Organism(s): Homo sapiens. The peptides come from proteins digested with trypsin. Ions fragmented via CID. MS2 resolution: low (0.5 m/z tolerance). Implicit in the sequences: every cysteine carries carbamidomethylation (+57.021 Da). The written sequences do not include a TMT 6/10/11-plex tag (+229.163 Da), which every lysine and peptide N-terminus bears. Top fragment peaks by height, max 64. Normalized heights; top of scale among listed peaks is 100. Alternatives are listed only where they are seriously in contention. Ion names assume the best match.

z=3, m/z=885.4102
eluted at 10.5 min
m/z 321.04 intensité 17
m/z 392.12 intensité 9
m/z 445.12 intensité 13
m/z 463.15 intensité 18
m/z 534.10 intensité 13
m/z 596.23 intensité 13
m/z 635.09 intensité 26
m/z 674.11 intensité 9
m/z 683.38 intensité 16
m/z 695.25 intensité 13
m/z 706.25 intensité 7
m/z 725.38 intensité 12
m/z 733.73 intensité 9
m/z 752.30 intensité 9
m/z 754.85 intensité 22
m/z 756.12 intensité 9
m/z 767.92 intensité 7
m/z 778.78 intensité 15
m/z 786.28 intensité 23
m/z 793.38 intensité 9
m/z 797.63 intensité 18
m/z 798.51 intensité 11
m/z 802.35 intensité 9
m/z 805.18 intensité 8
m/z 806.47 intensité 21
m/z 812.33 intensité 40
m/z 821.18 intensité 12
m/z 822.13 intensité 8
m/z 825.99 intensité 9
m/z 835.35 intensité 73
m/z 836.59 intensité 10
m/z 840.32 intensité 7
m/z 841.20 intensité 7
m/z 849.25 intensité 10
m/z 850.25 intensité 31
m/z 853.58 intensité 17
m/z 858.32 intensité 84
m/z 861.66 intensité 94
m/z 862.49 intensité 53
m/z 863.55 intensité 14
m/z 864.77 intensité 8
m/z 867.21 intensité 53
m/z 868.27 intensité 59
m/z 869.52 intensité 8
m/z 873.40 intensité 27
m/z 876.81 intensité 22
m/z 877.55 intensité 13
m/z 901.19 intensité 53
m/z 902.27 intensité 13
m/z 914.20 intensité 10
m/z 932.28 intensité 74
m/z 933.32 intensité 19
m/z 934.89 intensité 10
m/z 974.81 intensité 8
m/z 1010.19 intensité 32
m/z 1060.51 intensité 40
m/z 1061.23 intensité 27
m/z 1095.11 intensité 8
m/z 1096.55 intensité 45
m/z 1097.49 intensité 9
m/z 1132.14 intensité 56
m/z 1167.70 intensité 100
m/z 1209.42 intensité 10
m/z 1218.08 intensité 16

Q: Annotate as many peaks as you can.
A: y(3) +TSN (321.04), y(4) +A (392.12), y(5) +A (463.15), y(6) +A (534.10), y(7) +T (635.09), y(8) +A (706.25), y(9) +E (835.35), y(10) +P (932.28), y(11) +Q (1060.51), y(17)++ (877.55), y(18)++ +D (934.89), b(6) (786.28), b(7) +D (901.19), b(11)++ (683.38), b(12)++ +T (733.73), b(13)++ +Q (797.63), b(14)++ +Q (861.66), b(16)++ +PE (974.81), b(17)++ +A (1010.19), b(18)++ +T (1061.23), b(19)++ +A (1096.55), b(20)++ +A (1132.14), b(21)++ +A (1167.70), b(22)++ +T (1218.08), y(5)-H2O (445.12), b(7) iso1 (902.27), y(10) iso1 (933.32)

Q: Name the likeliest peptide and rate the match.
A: NAGNAEDPHTETQQPEATAAATSN
Assignment confidence: firm, 99%